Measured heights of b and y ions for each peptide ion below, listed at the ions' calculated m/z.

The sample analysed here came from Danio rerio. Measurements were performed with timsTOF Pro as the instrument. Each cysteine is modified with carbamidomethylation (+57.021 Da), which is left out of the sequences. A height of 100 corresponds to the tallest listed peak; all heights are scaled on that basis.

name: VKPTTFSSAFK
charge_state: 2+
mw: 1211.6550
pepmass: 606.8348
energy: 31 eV
mzs: [228.17, 294.18, 325.22, 365.22, 452.25, 539.28, 686.35, 787.40, 888.45, 919.49, 985.50, 1066.56]
intensities: [57, 31, 45, 46, 36, 73, 100, 33, 42, 11, 99, 16]
ann: ["b2", "y2", "b3", "y3", "y4", "y5", "y6", "y7", "y8", "b9", "y9", "b10"]

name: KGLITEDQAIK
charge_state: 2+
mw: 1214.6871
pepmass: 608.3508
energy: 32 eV
mzs: [260.20, 299.21, 331.23, 412.29, 459.29, 513.34, 574.32, 642.38, 703.36, 757.41, 804.41, 885.47, 917.49, 956.50, 1030.58, 1069.59, 1087.60]
intensities: [38, 51, 54, 60, 46, 44, 20, 20, 28, 23, 100, 48, 34, 56, 37, 23, 10]
ann: ["y2", "b3", "y3", "b4", "y4", "b5", "y5", "b6", "y6", "b7", "y7", "b8", "y8", "b9", "y9", "b10", "y10"]

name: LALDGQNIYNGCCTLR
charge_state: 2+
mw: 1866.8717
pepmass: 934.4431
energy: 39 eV
mzs: [288.20, 389.25, 470.26, 549.28, 598.32, 709.31, 712.36, 766.33, 825.45, 880.38, 988.51, 1043.44, 1455.65]
intensities: [70, 100, 43, 96, 40, 40, 60, 21, 87, 21, 36, 17, 17]
ann: ["y2", "y3", "b5", "y4", "b6", "y5", "b7", "y6", "b8", "y7", "b9", "y8", "y12"]

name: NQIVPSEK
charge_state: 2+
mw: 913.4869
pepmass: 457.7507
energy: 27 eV
mzs: [243.11, 356.19, 363.19, 455.26, 460.24, 559.31, 672.39]
intensities: [52, 45, 98, 17, 100, 35, 50]
ann: ["b2", "b3", "y3", "b4", "y4", "y5", "y6"]